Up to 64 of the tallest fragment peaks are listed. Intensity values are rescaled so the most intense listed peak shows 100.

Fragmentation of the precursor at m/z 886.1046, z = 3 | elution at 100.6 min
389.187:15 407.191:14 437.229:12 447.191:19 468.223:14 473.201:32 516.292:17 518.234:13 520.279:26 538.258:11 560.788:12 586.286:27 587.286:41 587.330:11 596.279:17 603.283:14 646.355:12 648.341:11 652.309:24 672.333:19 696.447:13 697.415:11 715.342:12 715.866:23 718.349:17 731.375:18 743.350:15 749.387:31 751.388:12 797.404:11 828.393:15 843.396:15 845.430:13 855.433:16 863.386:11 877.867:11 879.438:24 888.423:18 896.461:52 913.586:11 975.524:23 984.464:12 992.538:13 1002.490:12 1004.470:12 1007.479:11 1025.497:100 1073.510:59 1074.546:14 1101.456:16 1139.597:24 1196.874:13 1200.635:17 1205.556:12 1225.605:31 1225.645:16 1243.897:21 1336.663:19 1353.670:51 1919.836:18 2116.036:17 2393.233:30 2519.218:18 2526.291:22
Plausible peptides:
- TENQISSLEAMVQSIEFTQIEMK, 99%
Modified residues: none
Monoisotopic mass: 2655.2772 Da
Precursor mass error: +5.6 ppm
Matched intensity: 46%
Cleavages seen: 12 of 22
Species: Homo sapiens
Precursor neutral mass: 2655.292 Da
Peak assignments:
| m/z | ion |
|---|---|
| 389.19 | y3-H2O |
| 407.19 | y3 |
| 473.20 | b4 |
| 520.28 | y4 |
| 560.79 | y9-H2O++ |
| 586.29 | b5 |
| 648.34 | y5 |
| 718.35 | y12-NH3++ |
| 731.38 | y6-H2O |
| 749.39 | y6 |
| 855.43 | b8-H2O |
| 879.44 | y7-NH3 |
| 896.46 | y7 |
| 984.46 | b9-H2O |
| 1002.49 | b9 |
| 1007.48 | y8-H2O |
| 1025.50 | y8 |
| 1073.51 | b10 |
| 1225.61 | y10 |
| 1336.66 | y11-NH3 |
| 1353.67 | y11 |

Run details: Biological source: Homo sapiens. Conditions of this sample: material: cerebral cortex; clinical group: Alzheimer disease; extract: sarkosyl-insoluble fraction. enzyme=trypsin. The peptides were measured on timsTOF Pro.